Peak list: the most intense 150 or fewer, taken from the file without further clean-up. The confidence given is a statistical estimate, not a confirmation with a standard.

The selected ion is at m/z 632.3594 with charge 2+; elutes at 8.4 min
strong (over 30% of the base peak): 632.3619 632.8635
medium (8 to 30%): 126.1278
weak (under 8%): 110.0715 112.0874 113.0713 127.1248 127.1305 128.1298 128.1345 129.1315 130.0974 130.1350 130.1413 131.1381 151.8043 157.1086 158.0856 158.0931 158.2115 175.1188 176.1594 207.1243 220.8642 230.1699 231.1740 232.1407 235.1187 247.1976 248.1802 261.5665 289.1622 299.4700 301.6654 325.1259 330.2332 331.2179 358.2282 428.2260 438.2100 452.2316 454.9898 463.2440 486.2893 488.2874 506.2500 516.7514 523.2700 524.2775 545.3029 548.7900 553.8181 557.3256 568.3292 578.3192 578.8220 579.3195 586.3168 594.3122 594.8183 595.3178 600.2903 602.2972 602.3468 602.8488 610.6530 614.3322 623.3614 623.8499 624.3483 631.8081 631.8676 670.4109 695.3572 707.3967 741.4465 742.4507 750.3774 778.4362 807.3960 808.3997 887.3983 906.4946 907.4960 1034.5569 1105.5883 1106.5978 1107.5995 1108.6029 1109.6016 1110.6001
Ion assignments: 175.1188 = y1+, 232.1407 = y2+, 289.1622 = y3+, 523.2700 = y5+, 594.3122 = y6+, 707.3967 = y7+, 778.4362 = y8+, 906.4946 = y9+, 358.2282 = b1+, 486.2893 = b2+, 557.3256 = b3+, 670.4109 = b4+, 741.4465 = b5+, 488.2874 = b7++, 545.3029 = b9++, 157.1086 = y1-H2O+, 158.0931 = y1-NH3+, 506.2500 = y5-NH3+, 330.2332 = a1+, 623.3614 = precursor-H2O++, 623.8499 = precursor-NH3++, 632.3619 = precursor++, 207.1243 = int PH-CO, 235.1187 = int PH, 110.0715 = Imm-H, 112.0874 = Imm-R-NH3, 230.1699 = whole tag, 126.1278 = reporter, 127.1248 = reporter, 127.1305 = reporter, 128.1298 = reporter, 128.1345 = reporter, 129.1315 = reporter, 130.1350 = reporter, 130.1413 = reporter, 131.1381 = reporter, 231.1740 = whole tag isotope, 524.2775 = y5+ isotope, 595.3178 = y6+ isotope, 624.3483 = precursor-NH3++ isotope, 632.8635 = precursor++ isotope, 742.4507 = b5+ isotope, 907.4960 = y9+ isotope
Peptide matches:
- [+229.1629]-QQALAPHGGR	99%
Modified residues: a TMT 6/10/11-plex tag on the N-terminus
Formula: C51[13C]4H91N18[15N]O15
Bonds covered: 8 of 9
Neutral mass: 1262.704 Da
Order taken from the database: P6-H7

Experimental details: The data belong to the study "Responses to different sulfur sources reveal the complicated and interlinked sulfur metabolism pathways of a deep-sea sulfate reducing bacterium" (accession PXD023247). The analysed material came from Oceanidesulfovibrio marinus. Experimental condition: run type: fraction series; strain: CS1; material: cells. Enzyme used for proteolysis: trypsin. Which instrument and fragmentation? Q Exactive Plus and HCD.